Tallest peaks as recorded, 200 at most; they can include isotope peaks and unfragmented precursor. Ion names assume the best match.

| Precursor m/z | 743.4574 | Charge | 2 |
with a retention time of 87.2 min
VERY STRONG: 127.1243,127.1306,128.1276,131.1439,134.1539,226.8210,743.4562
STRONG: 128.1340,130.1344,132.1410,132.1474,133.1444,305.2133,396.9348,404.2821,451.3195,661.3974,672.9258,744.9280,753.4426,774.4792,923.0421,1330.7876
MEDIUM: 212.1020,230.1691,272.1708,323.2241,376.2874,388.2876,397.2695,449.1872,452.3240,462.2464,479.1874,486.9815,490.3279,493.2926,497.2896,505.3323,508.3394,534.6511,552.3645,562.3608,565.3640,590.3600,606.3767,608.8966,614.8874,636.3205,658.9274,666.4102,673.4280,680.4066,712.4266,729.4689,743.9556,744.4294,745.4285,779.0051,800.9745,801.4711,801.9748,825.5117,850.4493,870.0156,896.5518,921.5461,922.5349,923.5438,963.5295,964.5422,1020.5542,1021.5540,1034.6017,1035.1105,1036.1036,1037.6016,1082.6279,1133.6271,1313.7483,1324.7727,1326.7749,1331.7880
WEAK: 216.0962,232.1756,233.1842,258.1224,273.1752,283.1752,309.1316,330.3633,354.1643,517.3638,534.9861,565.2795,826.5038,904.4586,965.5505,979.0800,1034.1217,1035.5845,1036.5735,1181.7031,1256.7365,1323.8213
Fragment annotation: 451.3195 is y1 | 565.3640 is y2 | 712.4266 is y3 | 825.5117 is y4 | 896.5518 is y5 | 1082.6279 is y6 | 404.2821 is b1 | 590.3600 is b2 | 661.3974 is b3 | 774.4792 is b4 | 921.5461 is b5 | 1035.5845 is b6 | 376.2874 is a1 | 562.3608 is a2 | 743.4562 is precursor^2+ | 305.2133 is cleaved tag | 127.1243 is reporter | 127.1306 is reporter | 128.1276 is reporter | 128.1340 is reporter | 130.1344 is reporter | 131.1439 is reporter | 132.1410 is reporter | 132.1474 is reporter | 133.1444 is reporter | 134.1539 is reporter | 452.3240 is y1 iso1 | 743.9556 is precursor^2+ iso1
Candidate: [TMTpro]-VWALFNK[TMTpro]
Confidence: near certain, 99%
Formula: C60[13C]14H114N12[15N]4O15
Monoisotopic mass: 1484.9001 Da
Intensity explained: 55%
Order not shown by the fragments: none

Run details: Enzyme used for proteolysis: trypsin. The spectra were recorded on Orbitrap Fusion Lumos.